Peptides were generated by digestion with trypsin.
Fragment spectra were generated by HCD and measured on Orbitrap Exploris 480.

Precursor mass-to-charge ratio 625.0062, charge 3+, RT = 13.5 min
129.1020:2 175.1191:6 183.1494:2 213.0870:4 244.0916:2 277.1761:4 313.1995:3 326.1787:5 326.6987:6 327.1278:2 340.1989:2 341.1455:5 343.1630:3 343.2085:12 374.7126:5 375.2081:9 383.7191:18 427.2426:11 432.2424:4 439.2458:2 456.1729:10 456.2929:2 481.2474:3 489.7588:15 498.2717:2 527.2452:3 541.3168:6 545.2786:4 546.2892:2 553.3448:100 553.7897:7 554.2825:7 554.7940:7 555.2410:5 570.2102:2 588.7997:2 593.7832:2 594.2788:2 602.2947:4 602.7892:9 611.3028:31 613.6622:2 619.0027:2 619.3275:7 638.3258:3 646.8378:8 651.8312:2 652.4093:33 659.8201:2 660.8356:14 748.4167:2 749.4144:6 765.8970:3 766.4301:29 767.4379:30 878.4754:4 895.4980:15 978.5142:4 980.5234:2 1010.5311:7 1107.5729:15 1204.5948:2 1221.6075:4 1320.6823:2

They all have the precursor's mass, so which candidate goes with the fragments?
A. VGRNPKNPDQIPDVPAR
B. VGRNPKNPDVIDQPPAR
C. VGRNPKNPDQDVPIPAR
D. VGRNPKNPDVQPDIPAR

Choose C, VGRNPKNPDQDVPIPAR. Ion types: b and y; matched: 19 for A, 17 for B, 25 for C and 18 for D.

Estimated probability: 99%
Annotated peaks: 129.1020 is a2 | 175.1191 is y1 | 213.0870 is int. PD | 244.0916 is int. DQ | 277.1761 is y5(2+) | 313.1995 is b3 | 326.1787 is y3-NH3 | 326.6987 is b6(2+) | 327.1278 is int. NPD | 340.1989 is int. NPK | 341.1455 is int. PDQ | 343.1630 is int. QDV | 343.2085 is y3 | 374.7126 is b7-H2O(2+) | 375.2081 is b7-NH3(2+) | 383.7191 is b7(2+) | 427.2426 is b4 | 432.2424 is b8(2+) | 439.2458 is y8-H2O(2+) | 456.1729 is int. PDQD | 456.2929 is y4 | 481.2474 is b9-NH3(2+) | 489.7588 is b9(2+) | 545.2786 is b10-NH3(2+) | 553.3448 is y5 | 553.7897 is b10(2+) | 554.2825 is y10(2+) | 555.2410 is int. PDQDV | 602.2947 is b11-H2O(2+) | 602.7892 is b11-NH3(2+) | 611.3028 is b11(2+) | 619.0027 is parent-H2O(3+) | 619.3275 is parent-NH3(3+) | 651.8312 is b12-H2O(2+) | 652.4093 is y6 | 660.8356 is b12(2+) | 748.4167 is b7-H2O | 749.4144 is b7-NH3 | 765.8970 is b14(2+) | 766.4301 is b7 | 767.4379 is y7 | 878.4754 is y8-NH3 | 895.4980 is y8 | 978.5142 is b9 | 1010.5311 is y9 | 1107.5729 is y10 | 1204.5948 is y11-NH3 | 1221.6075 is b11 | 1320.6823 is b12